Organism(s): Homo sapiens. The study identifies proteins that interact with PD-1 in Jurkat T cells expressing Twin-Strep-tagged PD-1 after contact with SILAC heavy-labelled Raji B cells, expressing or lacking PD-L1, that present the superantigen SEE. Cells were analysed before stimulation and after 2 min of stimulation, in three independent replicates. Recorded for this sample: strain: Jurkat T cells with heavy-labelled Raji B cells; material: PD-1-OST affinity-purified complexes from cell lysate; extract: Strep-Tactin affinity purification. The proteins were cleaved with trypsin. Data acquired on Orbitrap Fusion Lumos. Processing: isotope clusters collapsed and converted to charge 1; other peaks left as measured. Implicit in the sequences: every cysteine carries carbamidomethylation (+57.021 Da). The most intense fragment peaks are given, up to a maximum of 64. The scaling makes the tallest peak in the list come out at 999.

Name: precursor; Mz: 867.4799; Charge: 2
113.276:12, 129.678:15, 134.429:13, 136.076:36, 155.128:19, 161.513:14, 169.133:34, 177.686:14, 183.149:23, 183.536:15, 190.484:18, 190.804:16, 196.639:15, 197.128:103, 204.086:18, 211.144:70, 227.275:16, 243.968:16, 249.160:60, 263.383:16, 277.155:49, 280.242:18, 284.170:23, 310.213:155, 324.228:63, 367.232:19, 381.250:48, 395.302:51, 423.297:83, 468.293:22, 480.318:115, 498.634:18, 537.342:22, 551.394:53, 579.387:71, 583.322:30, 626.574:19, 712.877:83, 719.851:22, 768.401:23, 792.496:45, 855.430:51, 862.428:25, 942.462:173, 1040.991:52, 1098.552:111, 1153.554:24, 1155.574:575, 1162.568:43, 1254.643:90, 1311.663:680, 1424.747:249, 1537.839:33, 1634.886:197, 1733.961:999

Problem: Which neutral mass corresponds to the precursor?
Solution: Subtract 1.00728 from the m/z and multiply the result by 2: 1732.945 Da.

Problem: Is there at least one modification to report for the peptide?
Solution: Yes, the peptide is modified: a heavy SILAC label on K18.

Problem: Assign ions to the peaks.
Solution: y(1) 155.128, y(2) 284.170, y(4) 468.293, y(5) 583.322, y(7) 768.401, y(8) 855.430, y(9) 942.462, y(11) 1098.552, y(12) 1155.574, y(13) 1254.643, y(14) 1311.663, y(15) 1424.747, y(15)^2 712.877, y(16) 1537.839, y(17) 1634.886, b(2) 197.128, b(3) 310.213, b(4) 423.297, b(5) 480.318, b(6) 579.387, b(9) 792.496, a(2) 169.133, a(4) 395.302, a(6) 551.394, p 1733.961, int PI-28 183.149, int PI 211.144, int PII 324.228, int PIIG 381.250, int PIIGVG 537.342

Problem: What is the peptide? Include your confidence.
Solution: VPIIGVGGVSSGQDALEK[Label:13C(6)15N(2)] 0.99

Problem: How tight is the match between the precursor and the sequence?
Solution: Theoretical m/z 867.4798; mass error +0.1 ppm.

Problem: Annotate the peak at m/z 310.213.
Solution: m/z 310.213 is labelled b(3), which refers to the first 3 residues (VPI), charge 1+.

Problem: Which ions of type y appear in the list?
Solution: y1, y2, y4, y5, y7, y8, y9, y11, y12, y13, y14, y15, y16 and y17.